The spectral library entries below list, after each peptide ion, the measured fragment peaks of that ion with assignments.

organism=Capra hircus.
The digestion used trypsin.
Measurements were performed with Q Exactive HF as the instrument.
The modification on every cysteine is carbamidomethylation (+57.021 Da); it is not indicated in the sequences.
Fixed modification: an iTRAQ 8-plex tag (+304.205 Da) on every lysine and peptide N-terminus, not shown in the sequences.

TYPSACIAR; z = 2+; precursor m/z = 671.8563
110.0707 23
110.1655 23
112.0866 53 imm R-NH3
127.7865 23
130.0980 36
133.0431 97 imm C(cam)
136.0762 84 imm Y
139.0869 42
141.0918 36
141.1037 38
143.1048 46
145.1004 85
147.1081 79
149.1164 60
157.0969 43
158.0931 68 y1-NH3
159.1031 44
163.1113 60
165.1186 33
167.0811 29
171.2020 31
171.2194 25
175.1189 420 y1
185.0925 61
201.1813 259
202.0847 35
203.1843 116
205.1913 48
219.1904 67
221.1946 41
223.2016 21
227.4159 34
229.1295 44 y2-NH3
232.0756 44
238.1195 88 int(PSA-H2O)
246.1272 77
246.1536 54 y2
254.1530 27
256.1300 75 int(PSA)
265.1197 32
274.1213 52
279.1149 29
305.2097 25 whole tag
307.1096 32
319.1060 41 int(SAC)
323.1435 70
325.1504 106
329.0900 24
345.1592 57 int(ACI)
359.2384 59 y3
362.2262 123
388.1658 62
388.2462 305
406.2554 165 b1
416.1583 197 int(PSAC)
420.2239 32
438.2341 55
501.2473 63
502.2388 58 y4-NH3
519.2693 68 y4
523.3134 56
529.2415 73 int(PSACI)
541.3226 99 a2
551.3076 64 b2-H2O
569.3204 148 b2
572.2922 27
590.3064 96 y5
600.2807 58 int(PSACIA)
662.8481 24 precursor-H2O^2
666.3639 24 b3
677.3360 104 y6
735.3809 30
756.3835 43 y7-H2O
757.3641 129 y7-NH3
774.3917 738 y7
824.4410 64 b5
846.4363 26
893.4618 53
920.4399 78
937.4531 371 y8
947.4869 54
984.4726 78 b6
994.4915 137
1020.4867 32
1021.4786 33
1038.5016 999
1080.5039 46
1124.5215 71
1182.5942 62
1184.6053 33
1194.6012 52
1196.6053 102
1200.6036 119
1202.6136 107
1328.3485 26
Certainty: 0.99